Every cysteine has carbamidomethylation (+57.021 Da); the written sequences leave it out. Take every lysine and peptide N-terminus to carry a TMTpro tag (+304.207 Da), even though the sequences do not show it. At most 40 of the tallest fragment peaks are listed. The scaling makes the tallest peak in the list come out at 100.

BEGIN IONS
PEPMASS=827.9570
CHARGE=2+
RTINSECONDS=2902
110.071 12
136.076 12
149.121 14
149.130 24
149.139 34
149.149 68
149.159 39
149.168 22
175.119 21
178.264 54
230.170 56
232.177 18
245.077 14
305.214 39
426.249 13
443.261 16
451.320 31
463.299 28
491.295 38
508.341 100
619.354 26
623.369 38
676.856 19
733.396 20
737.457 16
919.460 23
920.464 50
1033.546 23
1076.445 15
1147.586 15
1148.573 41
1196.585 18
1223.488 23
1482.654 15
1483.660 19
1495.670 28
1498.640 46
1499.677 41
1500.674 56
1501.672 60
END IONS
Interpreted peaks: y_1 +K (451.320), y_2 +G (508.341), y_3 +N[Deamidated] (623.369), y_5 2+ +DL (426.249), b_1 +W (491.295), b_2 +Q (619.354), b_3 +N (733.396), b_5 +AD (919.460), a_1 (463.299), intact tag (305.214)
Assignment: WQNADLN[Deamidated]GK [high, 99%]
PTMs: deamidation on N7
Molecular formula: C61[13C]14H117N15[15N]4O22
Calculated mass: 1653.8972 Da
Error: +1.4 ppm
Bonds covered: 8 of 8
Protein match: Insulin-degrading enzyme (Ide, Q9JHR7)
Protein positions: 513-521
Organism: Mus musculus
Stretches of unproven order: none

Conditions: Species sampled: Mus musculus. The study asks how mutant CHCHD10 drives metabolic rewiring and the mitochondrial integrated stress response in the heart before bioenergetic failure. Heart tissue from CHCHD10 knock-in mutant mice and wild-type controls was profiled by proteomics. The enzyme used for digestion was trypsin. How were the spectra acquired? On Orbitrap Fusion Lumos, using HCD.